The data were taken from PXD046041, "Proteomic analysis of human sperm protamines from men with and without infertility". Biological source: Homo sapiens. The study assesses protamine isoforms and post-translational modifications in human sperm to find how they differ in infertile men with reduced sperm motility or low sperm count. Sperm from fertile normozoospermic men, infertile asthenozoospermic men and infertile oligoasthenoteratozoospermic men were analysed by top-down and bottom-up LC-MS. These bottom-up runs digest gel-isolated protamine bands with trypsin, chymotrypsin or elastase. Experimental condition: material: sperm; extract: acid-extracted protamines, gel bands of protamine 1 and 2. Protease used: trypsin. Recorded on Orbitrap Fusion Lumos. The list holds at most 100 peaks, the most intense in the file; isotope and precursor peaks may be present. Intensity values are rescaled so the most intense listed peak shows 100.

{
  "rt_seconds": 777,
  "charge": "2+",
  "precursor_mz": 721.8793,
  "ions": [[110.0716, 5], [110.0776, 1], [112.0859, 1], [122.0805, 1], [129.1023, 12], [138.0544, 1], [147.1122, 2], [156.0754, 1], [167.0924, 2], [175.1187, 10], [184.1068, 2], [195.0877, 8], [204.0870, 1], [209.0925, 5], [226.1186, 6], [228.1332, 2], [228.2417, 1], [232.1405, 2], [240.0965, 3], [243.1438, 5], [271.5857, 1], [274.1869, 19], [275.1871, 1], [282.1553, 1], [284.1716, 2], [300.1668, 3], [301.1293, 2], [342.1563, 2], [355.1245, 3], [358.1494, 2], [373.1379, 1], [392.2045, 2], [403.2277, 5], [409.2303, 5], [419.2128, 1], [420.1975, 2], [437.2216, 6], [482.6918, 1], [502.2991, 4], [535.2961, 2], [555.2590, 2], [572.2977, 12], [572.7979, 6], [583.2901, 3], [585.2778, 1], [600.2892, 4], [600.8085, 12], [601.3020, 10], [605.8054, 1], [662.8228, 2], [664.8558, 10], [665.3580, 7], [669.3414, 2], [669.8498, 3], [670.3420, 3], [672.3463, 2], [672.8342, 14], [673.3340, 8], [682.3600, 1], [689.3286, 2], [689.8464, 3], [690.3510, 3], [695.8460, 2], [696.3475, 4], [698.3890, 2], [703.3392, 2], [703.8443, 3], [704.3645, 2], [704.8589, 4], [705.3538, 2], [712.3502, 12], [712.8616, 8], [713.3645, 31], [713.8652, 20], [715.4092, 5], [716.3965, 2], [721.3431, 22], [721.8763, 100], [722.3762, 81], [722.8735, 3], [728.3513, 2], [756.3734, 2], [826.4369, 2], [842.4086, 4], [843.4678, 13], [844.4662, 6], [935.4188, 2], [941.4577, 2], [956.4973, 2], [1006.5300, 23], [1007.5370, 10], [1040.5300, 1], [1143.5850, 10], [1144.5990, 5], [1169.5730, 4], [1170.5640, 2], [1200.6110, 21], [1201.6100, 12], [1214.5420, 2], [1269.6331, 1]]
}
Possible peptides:
- NKGHYQNVVEVR - 0.99
Formula: C62H99N21O19; Precursor mass error: +1.0 ppm; Bonds covered: 10 of 11; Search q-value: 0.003; From protein: Semenogelin-1 (SEMG1, P04279); Protein positions: 216-227; Residues whose order the peaks leave open: N7-V8
Ion assignments: 110.0716 H immonium, 112.0859 R-NH3 immonium, 167.0924 internal GH-CO, 175.1187 y_1, 195.0877 internal GH, 226.1186 b_2-NH3, 243.1438 b_2, 274.1869 y_2, 275.1871 y_2 iso1, 282.1553 b_3-H2O, 300.1668 b_3, 301.1293 internal HY, 358.1494 internal GHY, 403.2277 y_3, 409.2303 a_4, 419.2128 b_4-H2O, 420.1975 b_4-NH3, 437.2216 b_4, 502.2991 y_4, 572.2977 y_9^2, 572.7979 y_9^2 iso1, 600.2892 b_5, 600.8085 y_10^2, 664.8558 y_11^2, 665.3580 y_11^2 iso1, 698.3890 y_6-NH3, 713.3645 precursor-NH3^2, 713.8652 precursor-NH3^2 iso1, 715.4092 y_6, 721.8763 precursor^2, 722.3762 precursor^2 iso1, 722.8735 precursor^2 iso2, 728.3513 b_6, 826.4369 y_7-NH3, 843.4678 y_7, 844.4662 y_7 iso1, 941.4577 b_8, 1006.5300 y_8, 1007.5370 y_8 iso1, 1040.5300 b_9, 1143.5850 y_9, 1169.5730 b_10, 1200.6110 y_10, 1201.6100 y_10 iso1